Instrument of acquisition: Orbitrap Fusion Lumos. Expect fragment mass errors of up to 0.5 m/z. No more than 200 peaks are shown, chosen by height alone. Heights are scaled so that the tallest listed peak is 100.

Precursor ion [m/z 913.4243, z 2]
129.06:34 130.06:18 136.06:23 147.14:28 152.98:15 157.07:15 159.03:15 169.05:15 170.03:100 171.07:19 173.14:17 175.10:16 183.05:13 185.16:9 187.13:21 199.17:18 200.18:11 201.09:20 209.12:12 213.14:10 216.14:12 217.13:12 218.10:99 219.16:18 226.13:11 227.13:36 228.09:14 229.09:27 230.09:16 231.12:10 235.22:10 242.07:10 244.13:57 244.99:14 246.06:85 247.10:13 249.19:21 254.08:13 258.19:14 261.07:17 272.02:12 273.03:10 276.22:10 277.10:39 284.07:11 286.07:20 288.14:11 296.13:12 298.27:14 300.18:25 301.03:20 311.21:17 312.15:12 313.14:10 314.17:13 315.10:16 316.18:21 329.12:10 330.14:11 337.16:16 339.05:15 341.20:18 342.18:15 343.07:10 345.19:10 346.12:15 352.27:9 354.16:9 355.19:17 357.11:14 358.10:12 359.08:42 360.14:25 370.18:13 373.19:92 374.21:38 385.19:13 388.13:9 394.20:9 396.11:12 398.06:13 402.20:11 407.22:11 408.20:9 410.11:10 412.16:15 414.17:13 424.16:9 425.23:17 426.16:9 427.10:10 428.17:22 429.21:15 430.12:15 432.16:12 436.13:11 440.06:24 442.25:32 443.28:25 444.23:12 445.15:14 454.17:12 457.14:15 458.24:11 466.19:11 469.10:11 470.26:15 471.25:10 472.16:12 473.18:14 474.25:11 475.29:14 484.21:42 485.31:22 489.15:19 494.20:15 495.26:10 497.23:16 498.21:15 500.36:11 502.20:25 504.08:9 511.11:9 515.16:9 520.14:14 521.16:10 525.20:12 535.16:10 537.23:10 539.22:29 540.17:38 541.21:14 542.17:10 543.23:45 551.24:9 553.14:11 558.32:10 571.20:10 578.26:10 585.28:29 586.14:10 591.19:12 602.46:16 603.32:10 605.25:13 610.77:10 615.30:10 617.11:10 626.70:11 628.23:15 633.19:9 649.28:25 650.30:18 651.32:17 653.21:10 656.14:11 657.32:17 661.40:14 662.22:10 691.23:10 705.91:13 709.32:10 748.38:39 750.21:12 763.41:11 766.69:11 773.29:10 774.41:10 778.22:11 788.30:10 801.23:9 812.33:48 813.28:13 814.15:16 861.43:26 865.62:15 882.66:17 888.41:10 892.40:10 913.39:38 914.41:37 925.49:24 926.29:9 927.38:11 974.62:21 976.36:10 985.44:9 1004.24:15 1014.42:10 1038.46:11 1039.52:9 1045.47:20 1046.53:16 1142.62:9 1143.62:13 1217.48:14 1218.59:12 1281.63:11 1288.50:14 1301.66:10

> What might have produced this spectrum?
* NMIDAGDALIYM[Oxidation]EPEK [0.99]

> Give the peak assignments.
129.06 y1-H2O
136.06 imm. Y
147.14 y1
218.10 a2
229.09 b2-NH3
246.06 b2
276.22 y2
359.08 b3
373.19 y3
457.14 b4-NH3
484.21 y4-H2O
502.20 y4
649.28 y5
788.30 b8
812.33 y6
813.28 y6 iso1
925.49 y7
926.29 y7 iso1
1014.42 b10
1038.46 y8
1281.63 y11